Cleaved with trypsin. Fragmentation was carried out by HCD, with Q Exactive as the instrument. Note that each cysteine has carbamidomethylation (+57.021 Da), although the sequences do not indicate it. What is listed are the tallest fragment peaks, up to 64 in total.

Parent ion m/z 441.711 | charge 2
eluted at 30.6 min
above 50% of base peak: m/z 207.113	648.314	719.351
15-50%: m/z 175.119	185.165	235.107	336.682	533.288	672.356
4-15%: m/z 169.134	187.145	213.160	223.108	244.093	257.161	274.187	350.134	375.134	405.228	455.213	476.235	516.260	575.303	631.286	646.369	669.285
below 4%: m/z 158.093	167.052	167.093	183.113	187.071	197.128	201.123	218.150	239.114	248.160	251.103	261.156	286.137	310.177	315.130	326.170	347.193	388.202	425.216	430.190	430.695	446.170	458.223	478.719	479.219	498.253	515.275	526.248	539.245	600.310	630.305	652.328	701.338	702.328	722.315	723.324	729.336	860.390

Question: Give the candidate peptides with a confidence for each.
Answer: YADQMVR [firm]

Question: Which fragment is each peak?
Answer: y1 175.12; y2 274.19; y3 405.23; y4 533.29; y5 648.31; y6 719.35; b2 235.11; b3 350.13; y1-NH3 158.09; y2-NH3 257.16; y3-NH3 388.20; y4-H2O 515.28; y4-NH3 516.26; y5-H2O 630.31; y5-NH3 631.29; y6-H2O 701.34; y6-NH3 702.33; a2 207.11; internal-AD 187.07; internal-DQ 244.09; internal-ADQ 315.13; internal-DQM 375.13; internal-ADQM 446.17

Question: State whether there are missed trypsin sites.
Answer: Missed cleavages: none.

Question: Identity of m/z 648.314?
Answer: m/z 648.314 is identified as y5, representing the last 5 residues (DQMVR), charge 1+.

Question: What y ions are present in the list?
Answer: y1, y2, y3, y4, y5 and y6.